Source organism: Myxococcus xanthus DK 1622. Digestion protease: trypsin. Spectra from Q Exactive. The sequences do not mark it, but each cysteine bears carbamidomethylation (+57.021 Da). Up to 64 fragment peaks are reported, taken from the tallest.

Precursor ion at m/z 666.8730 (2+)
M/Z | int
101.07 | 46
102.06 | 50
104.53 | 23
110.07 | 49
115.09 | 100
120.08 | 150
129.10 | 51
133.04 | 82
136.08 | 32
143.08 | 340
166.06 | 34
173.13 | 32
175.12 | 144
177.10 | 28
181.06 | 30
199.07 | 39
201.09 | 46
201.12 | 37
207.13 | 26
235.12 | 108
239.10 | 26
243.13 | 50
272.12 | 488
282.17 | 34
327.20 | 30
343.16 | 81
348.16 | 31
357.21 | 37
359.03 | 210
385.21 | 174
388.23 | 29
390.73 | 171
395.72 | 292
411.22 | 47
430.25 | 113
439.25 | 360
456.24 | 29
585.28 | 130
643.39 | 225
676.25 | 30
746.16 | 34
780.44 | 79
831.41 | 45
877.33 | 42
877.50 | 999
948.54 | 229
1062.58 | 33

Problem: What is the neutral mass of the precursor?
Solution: Take the m/z, subtract 1.00728, multiply what remains by 2, and you get 1331.731 Da.

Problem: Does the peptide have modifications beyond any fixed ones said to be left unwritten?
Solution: None to report.

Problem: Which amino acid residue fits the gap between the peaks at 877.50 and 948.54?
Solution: It works out to 71.04, which fits alanine (A) (residue mass 71.04).

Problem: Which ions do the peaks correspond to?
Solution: y1 +R at 175.12, y4 +GVG at 388.23, y7 +GVV at 643.39, y8 +H at 780.44, y8++ at 390.73, y9 +P at 877.50, y9++ at 439.25, y10 +A at 948.54, b2 +AA at 143.08, b3 +E at 272.12, b4 +L at 385.21, b5 +A at 456.24, a2 at 115.09, a4 at 357.21, int AE at 201.09, int PH-CO at 207.13, int PH at 235.12, int EL at 243.13, int ELAP at 411.22, Imm-E at 102.06, Imm-H at 110.07

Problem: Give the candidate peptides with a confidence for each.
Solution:
- AAELAPHGVVGVGR - 99%

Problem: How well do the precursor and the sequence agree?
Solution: m/z (calc) = 666.8728; error = +0.3 ppm.